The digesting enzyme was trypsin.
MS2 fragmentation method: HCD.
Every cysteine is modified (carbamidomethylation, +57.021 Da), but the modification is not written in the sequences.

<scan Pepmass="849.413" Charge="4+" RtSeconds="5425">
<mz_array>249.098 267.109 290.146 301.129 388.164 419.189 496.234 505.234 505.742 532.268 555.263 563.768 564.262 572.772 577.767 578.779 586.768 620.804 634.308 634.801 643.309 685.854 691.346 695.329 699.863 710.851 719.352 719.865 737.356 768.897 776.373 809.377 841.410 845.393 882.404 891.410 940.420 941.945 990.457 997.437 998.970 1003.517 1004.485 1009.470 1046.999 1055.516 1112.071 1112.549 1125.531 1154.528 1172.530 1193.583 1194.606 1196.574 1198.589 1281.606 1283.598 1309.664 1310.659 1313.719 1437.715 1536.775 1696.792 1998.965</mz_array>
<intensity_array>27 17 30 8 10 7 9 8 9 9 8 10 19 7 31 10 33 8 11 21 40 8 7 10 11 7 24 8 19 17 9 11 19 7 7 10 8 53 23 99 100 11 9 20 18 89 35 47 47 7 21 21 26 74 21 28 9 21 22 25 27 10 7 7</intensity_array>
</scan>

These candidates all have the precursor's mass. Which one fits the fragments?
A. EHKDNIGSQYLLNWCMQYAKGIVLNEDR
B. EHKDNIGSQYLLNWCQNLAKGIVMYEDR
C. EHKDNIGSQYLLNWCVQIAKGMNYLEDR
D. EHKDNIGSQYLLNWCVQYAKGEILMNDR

The peptide is EHKDNIGSQYLLNWCVQIAKGMNYLEDR (C).

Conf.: firm, 99%
Explained peaks: [(249.10, "b2-H2O"), (267.11, "b2"), (290.15, "y2"), (301.13, "internal NW"), (388.16, "internal CVQ"), (419.19, "y3"), (496.23, "b9-H2O²⁺"), (505.23, "b9²⁺"), (532.27, "y4"), (577.77, "b10-H2O²⁺"), (586.77, "b10²⁺"), (634.31, "b11-H2O²⁺"), (634.80, "b11-NH3²⁺"), (643.31, "b11²⁺"), (691.35, "b12-NH3²⁺"), (695.33, "y5"), (699.86, "b12²⁺"), (710.85, "y12-NH3²⁺"), (719.35, "y12²⁺"), (737.36, "b6"), (768.90, "y13²⁺"), (776.37, "b7-H2O"), (809.38, "y6"), (841.41, "b14-NH3²⁺"), (940.42, "y7"), (941.95, "y15²⁺"), (990.46, "y16-NH3²⁺"), (997.44, "y8"), (998.97, "y16²⁺"), (1009.47, "b9"), (1047.00, "y17-NH3²⁺"), (1055.52, "y17²⁺"), (1112.07, "y18²⁺"), (1125.53, "y9"), (1154.53, "b10-H2O"), (1172.53, "b10"), (1193.58, "y19²⁺"), (1196.57, "y10"), (1309.66, "y11"), (1310.66, "y11 M+1"), (1437.72, "y12"), (1536.78, "y13"), (1696.79, "y14")]